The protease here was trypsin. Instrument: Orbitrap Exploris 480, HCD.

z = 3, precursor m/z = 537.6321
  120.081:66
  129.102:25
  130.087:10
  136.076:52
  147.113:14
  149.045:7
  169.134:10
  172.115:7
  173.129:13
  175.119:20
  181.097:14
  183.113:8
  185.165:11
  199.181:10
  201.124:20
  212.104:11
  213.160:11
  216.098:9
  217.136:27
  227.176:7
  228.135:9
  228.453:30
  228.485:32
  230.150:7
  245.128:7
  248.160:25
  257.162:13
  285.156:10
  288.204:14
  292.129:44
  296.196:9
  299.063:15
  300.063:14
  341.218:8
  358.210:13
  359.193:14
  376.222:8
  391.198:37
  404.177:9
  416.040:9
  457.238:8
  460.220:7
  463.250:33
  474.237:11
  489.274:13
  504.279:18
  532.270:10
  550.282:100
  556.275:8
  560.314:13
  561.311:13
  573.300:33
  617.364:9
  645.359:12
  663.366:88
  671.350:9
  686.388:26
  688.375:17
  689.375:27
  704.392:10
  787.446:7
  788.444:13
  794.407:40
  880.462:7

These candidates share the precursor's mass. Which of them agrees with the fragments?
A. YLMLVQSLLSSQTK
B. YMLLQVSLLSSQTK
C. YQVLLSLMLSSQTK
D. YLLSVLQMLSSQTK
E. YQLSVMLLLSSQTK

YQVLLSLMLSSQTK (C).

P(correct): 0.99
Fragment annotation:
129.102,y1-H2O
130.087,y1-NH3
136.076,imm Y
147.113,y1
173.129,internal LS-CO
183.113,internal LS-H2O
185.165,internal VL-CO
199.181,internal LL-CO
201.124,internal LS
213.160,internal VL
216.098,internal SQ
227.176,internal LL
228.135,internal QV
230.150,y2-H2O
248.160,y2
292.129,b2
341.218,internal QVL
358.210,y3-H2O
359.193,y3-NH3
376.222,y3
391.198,b3
404.177,internal SSQT
463.250,y4
504.279,b4
532.270,y5-H2O
550.282,y5
617.364,b5
645.359,y6-H2O
663.366,y6
686.388,b6-H2O
704.392,b6
794.407,y7